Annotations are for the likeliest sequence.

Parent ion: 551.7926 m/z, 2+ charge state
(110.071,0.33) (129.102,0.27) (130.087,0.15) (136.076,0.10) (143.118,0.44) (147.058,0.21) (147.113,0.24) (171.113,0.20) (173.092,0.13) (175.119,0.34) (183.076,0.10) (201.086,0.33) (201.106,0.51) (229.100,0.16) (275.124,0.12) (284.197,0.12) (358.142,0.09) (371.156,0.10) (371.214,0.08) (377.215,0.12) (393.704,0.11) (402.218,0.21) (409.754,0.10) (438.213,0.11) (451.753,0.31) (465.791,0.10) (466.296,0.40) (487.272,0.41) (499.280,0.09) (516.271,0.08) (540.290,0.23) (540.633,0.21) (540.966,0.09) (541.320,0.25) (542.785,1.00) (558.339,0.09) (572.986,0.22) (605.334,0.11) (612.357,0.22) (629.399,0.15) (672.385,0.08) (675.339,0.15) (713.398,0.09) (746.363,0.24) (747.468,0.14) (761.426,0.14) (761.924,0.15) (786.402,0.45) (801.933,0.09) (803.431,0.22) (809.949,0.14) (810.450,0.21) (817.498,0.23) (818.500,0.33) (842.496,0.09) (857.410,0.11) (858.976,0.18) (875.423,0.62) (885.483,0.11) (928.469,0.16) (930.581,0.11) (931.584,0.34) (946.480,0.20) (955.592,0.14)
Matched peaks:
- 175.12: y1
- 803.43: y7
- 402.22: y7^2
- 451.75: y8^2
- 487.27: y9^2
- 201.09: b2
- 928.47: b9
- 371.21: y3-NH3
- 541.32: y5-NH3
- 612.36: y6-NH3
- 786.40: y7-NH3
- 393.70: y7-NH3^2
- 183.08: b2-H2O
- 173.09: a2
- 542.79: p-H2O^2
Peptide matches:
1) EAVC[Propionamide]AGIGRR | 0.75
Measured neutral mass: 1101.571 Da

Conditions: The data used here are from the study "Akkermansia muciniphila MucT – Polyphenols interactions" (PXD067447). The material is from Akkermansia muciniphila ATCC BAA-835. Sample details: strain: MucT (ATCC BAA-835); material: cells; medium: basal medium; treatment: vehicle control; time: 21 h. Enzyme: trypsin. Instrument = Orbitrap Exploris 480; fragmentation = HCD.